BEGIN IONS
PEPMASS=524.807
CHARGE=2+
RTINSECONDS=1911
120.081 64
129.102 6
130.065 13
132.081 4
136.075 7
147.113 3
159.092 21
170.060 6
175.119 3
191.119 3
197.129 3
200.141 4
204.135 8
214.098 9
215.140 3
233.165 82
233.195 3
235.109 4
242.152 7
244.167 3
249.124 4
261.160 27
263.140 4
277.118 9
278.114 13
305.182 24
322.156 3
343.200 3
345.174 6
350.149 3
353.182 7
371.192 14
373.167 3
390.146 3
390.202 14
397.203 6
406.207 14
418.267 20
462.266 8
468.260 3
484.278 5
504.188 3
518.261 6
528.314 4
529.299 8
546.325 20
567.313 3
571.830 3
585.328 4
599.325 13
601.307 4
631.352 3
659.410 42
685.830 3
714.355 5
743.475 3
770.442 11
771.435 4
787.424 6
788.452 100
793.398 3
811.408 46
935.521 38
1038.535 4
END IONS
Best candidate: LFEIQITGK
Confidence: secure, 99%
Chemical formula: C49H81N11O14
Monoisotopic mass: 1047.5964 Da
Matched intensity: 68%
Bonds covered: 8 of 8
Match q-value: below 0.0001
Source protein: Glutamine cyclotransferase (Celly_2663, F0R9Y5)
Taxon: Cellulophaga lytica
Observed mass: 1047.599 Da
Order not shown by the fragments: none
Fragment annotation:
* 788.452 = y7
* 233.165 = a2
* 120.081 = F immonium
* 659.410 = y6
* 935.521 = y8
* 261.160 = b2
* 305.182 = y3
* 546.325 = y5
* 418.267 = y4
* 371.192 = int. EIQ
* 390.202 = b3
* 770.442 = y7-H2O
* 277.118 = int. FE
* 529.299 = y5-NH3
* 204.135 = y2
* 242.152 = int. IQ
* 353.182 = int. EIQ-H2O
* 129.102 = y1-H2O
* 518.261 = int. FEIQ
* 484.278 = int. EIQI
* 528.314 = y5-H2O
* 249.124 = int. FE-CO
* 215.140 = int. IT
* 631.352 = b5
* 468.260 = y8++
* 197.129 = int. IT-H2O
* 343.200 = int. QIT
* 147.113 = y1
Likely co-fragmented peptide: WWYNIPDHTVSR (3+), giving y1 175.119, b2 373.167, y4 462.266, y5 599.325, y6 714.355, y7 811.408, y9 1038.535

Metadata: Organisms in this study: Cellulophaga lytica and Pseudosulfitobacter pseudonitzschiae. Sample conditions: material: cells from agar colonies; medium: RMAR agar (1.2% agar). The enzyme used for digestion was trypsin. Fragmentation was carried out by HCD, with Orbitrap Exploris 480 as the instrument.